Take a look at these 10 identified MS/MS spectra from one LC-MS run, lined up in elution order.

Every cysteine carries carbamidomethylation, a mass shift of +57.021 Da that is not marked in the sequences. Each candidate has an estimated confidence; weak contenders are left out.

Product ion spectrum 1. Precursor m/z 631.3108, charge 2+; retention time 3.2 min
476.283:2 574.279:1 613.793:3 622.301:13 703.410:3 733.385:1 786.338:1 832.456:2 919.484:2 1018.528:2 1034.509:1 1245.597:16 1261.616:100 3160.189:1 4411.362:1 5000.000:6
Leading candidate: QDREQESLTR (0.90)
PTMs: none
Molecular formula: C49H84N18O21
Intensity explained: 77%
Precursor neutral mass: 1260.607 Da
Peak annotations: y4 at 476.28; prec-H2O(2+) at 622.30; y6 at 733.39; b6 at 786.34; y8 at 1018.53; prec at 1261.62

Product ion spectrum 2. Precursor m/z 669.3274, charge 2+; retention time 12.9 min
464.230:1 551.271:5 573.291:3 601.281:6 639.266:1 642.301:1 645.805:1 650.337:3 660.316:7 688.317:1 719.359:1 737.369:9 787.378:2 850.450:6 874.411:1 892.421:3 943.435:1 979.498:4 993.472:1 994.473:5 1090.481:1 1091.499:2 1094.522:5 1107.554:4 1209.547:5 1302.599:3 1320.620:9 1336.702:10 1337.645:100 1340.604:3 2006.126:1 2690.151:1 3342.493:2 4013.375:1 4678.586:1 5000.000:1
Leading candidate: KDDEISVSSETK (0.99)
PTMs: none
Molecular formula: C54H92N14O25
Intensity explained: 75%
Precursor neutral mass: 1336.640 Da
Peak annotations: y4 at 464.23; y5 at 551.27; a5 at 573.29; b5 at 601.28; y6 at 650.34; prec-H2O(2+) at 660.32; b6 at 688.32; y7-H2O at 719.36; y7 at 737.37; b7 at 787.38; y8 at 850.45; b8 at 874.41; b9-H2O at 943.44; y9 at 979.50; b10 at 1090.48; y10 at 1094.52; y11 at 1209.55; prec at 1337.65

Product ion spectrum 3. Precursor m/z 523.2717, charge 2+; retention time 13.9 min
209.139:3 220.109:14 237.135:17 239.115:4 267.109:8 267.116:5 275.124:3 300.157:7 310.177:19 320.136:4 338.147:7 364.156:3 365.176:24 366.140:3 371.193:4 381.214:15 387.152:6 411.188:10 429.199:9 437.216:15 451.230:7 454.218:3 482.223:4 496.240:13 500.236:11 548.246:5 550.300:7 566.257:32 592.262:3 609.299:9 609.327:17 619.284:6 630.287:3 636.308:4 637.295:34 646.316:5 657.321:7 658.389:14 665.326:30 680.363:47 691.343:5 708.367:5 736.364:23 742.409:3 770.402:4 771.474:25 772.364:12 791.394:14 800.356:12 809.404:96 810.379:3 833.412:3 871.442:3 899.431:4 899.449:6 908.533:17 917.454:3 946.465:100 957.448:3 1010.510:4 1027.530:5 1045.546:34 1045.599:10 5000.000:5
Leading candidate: VHEALDAYK (0.99)
PTMs: none
Molecular formula: C47H72N12O15
Intensity explained: 57%
Precursor neutral mass: 1044.529 Da
Peak annotations: a2 at 209.14; b2 at 237.14; HE-CO internal at 239.12; HE internal at 267.11; ALD internal at 300.16; y2 at 310.18; HEA-H2O internal at 320.14; HEA internal at 338.15; ALDA internal at 371.19; y3 at 381.21; EALD internal at 429.20; b4 at 437.22; HEAL internal at 451.23; y4 at 496.24; b5 at 550.30; y5 at 609.33; b6 at 665.33; y6 at 680.36; a7 at 708.37; b7 at 736.36; y7-H2O at 791.39; y7 at 809.40; b8 at 899.43; y8 at 946.47

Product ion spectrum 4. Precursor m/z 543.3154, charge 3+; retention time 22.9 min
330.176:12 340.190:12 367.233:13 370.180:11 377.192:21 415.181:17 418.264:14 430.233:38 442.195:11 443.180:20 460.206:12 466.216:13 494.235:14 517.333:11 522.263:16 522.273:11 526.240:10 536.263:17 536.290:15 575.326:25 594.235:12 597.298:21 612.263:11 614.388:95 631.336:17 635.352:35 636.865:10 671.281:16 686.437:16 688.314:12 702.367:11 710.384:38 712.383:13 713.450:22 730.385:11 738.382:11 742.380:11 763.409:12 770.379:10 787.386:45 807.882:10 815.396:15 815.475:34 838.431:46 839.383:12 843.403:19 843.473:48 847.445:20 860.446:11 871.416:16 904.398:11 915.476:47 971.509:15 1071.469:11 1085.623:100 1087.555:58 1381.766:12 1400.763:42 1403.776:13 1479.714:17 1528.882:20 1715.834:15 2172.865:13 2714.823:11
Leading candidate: VKEVESDKVPVAVTK (0.99)
PTMs: none
Molecular formula: C72H126N18O24
Intensity explained: 24%
Precursor neutral mass: 1626.924 Da
Peak annotations: b3-NH3 at 340.19; VPVA internal at 367.23; y4 at 418.26; ESDK internal at 460.21; y5 at 517.33; y6 at 614.39; y7 at 713.45; b7 at 787.39; b8 at 915.48; y13 at 1400.76; y14 at 1528.88

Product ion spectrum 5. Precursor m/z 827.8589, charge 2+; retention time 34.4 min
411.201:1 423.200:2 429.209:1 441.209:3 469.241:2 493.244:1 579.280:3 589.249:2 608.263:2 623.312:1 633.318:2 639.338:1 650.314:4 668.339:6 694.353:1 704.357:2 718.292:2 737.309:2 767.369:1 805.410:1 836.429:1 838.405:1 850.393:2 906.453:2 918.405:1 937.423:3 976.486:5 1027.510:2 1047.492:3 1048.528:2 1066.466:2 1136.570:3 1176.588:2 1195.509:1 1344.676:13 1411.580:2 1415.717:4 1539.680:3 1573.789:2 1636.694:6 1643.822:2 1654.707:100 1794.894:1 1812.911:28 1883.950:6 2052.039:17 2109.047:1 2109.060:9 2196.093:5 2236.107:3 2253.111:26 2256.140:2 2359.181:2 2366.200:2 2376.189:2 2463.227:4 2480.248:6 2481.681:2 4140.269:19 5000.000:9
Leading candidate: DKTDEESLECLCR (0.90)
PTMs: only the fixed ones
Molecular formula: C64H107N19O28S2
Intensity explained: 35%
Precursor neutral mass: 1653.703 Da
Peak annotations: b5 at 589.25; y4 at 608.26; b6 at 718.29; y5 at 737.31; y6 at 850.39; b8 at 918.41; y7 at 937.42; y8 at 1066.47; y9 at 1195.51; y11 at 1411.58; y12 at 1539.68; prec at 1654.71

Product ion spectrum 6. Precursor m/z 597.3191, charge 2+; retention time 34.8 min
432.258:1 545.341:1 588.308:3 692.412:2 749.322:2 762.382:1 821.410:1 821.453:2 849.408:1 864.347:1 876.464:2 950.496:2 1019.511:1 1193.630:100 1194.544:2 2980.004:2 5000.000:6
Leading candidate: SREEFLSLGR (0.90)
PTMs: none
Molecular formula: C51H84N16O17
Intensity explained: 88%
Precursor neutral mass: 1192.624 Da
Peak annotations: y4 at 432.26; y5 at 545.34; prec-H2O(2+) at 588.31; y6 at 692.41; b6 at 762.38; y7 at 821.45; b7 at 849.41; y8 at 950.50; b9 at 1019.51; prec at 1193.63

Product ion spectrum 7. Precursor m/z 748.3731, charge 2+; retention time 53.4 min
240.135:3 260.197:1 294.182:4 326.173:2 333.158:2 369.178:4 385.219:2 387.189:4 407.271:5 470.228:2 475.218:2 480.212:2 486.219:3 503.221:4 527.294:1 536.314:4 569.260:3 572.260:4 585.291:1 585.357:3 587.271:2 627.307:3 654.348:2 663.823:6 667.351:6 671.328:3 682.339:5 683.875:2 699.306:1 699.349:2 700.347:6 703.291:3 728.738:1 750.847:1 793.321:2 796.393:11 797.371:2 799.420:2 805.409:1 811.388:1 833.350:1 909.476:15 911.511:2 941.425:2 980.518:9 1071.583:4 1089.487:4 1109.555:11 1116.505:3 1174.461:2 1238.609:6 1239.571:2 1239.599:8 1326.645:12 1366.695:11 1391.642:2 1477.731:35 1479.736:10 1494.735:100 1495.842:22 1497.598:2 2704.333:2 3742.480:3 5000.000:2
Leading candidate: EKEEALEMEIFK (0.99)
PTMs: none
Molecular formula: C66H106N14O23S
Intensity explained: 30%
Precursor neutral mass: 1494.732 Da
Peak annotations: b2-H2O at 240.14; y2 at 294.18; b3-H2O at 369.18; b3 at 387.19; y3 at 407.27; LEME internal at 503.22; y4 at 536.31; b5-H2O at 569.26; b5 at 587.27; y5 at 667.35; b6-H2O at 682.34; b6 at 700.35; y6 at 796.39; b7-H2O at 811.39; y7 at 909.48; y8 at 980.52; b9 at 1089.49; y9 at 1109.56; y10 at 1238.61; y11 at 1366.70

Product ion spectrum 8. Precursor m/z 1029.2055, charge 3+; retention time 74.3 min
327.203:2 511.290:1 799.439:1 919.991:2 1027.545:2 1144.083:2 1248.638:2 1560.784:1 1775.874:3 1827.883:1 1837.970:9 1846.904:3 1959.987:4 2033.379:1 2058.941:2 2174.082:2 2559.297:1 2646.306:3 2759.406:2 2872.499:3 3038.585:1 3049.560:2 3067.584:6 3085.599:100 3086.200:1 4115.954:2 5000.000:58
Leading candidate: NVLISGTHTHSTPGGTGGTALVDITTFGFVK (0.90)
PTMs: none
Molecular formula: C137H217N37O44
Intensity explained: 64%
Precursor neutral mass: 3084.595 Da
Peak annotations: b3 at 327.20; y7 at 799.44; y9 at 1027.55; b24(2+) at 1144.08; b12 at 1248.64; b16 at 1560.78; b19 at 1775.87; y19 at 1837.97; b20 at 1846.90; b21 at 1959.99; b23 at 2174.08; y26 at 2559.30; y27 at 2646.31; y28 at 2759.41; y29 at 2872.50; prec at 3085.60

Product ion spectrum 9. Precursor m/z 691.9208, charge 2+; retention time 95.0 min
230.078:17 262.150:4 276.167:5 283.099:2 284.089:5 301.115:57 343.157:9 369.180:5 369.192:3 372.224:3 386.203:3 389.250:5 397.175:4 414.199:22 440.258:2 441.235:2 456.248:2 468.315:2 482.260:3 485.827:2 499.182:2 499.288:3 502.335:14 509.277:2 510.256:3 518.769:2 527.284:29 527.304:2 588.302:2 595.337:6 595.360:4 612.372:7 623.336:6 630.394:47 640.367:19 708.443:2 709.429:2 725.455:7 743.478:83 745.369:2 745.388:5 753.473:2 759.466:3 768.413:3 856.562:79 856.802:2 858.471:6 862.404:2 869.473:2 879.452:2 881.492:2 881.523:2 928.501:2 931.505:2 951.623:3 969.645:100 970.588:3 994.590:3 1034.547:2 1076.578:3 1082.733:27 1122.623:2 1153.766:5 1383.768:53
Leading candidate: NDALLLLQILTR (0.99)
PTMs: none
Molecular formula: C62H111N17O18
Intensity explained: 77%
Precursor neutral mass: 1381.827 Da
Peak annotations: b2 at 230.08; y2 at 276.17; b3-NH3 at 284.09; b3 at 301.12; y3-NH3 at 372.22; a4 at 386.20; y3 at 389.25; b4-NH3 at 397.18; b4 at 414.20; a5 at 499.29; y4 at 502.34; b5-H2O at 509.28; b5-NH3 at 510.26; b5 at 527.28; a6 at 612.37; b6-NH3 at 623.34; y5 at 630.39; b6 at 640.37; y6 at 743.48; y7 at 856.56; y8 at 969.65; b9 at 994.59; y9 at 1082.73; y10 at 1153.77

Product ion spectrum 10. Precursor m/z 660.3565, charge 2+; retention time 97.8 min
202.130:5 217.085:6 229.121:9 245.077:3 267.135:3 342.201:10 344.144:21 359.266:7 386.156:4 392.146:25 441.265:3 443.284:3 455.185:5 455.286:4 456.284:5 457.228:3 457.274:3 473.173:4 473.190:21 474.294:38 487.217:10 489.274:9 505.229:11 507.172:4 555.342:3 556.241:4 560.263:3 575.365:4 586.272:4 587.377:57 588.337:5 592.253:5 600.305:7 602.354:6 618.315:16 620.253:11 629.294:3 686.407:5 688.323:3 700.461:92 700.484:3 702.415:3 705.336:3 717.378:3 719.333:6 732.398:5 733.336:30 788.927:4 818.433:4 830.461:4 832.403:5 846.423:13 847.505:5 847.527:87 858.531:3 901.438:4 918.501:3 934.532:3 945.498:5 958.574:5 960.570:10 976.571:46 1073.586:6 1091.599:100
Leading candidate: DLDEFLLDLVK (0.99)
PTMs: none
Molecular formula: C61H98N12O20
Intensity explained: 77%
Precursor neutral mass: 1318.698 Da
Peak annotations: b2 at 229.12; DE internal at 245.08; LLD internal at 342.20; b3 at 344.14; y3 at 359.27; DEF internal at 392.15; b4-H2O at 455.19; LLDL internal at 455.29; y4-H2O at 456.28; b4 at 473.19; y4 at 474.29; FLLD internal at 489.27; LDEF internal at 505.23; y5 at 587.38; b5 at 620.25; y6 at 700.46; b6 at 733.34; a7 at 818.43; b7 at 846.42; y7 at 847.53; y8-H2O at 958.57; y8 at 976.57; y9-H2O at 1073.59; y9 at 1091.60

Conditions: The sample was obtained from Adineta vaga. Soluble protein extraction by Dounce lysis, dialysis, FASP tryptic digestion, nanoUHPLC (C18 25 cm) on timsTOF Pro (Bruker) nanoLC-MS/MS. The sample: material: whole animal soluble protein extract. Digestion was done with trypsin. Measurements were performed with timsTOF Pro as the instrument.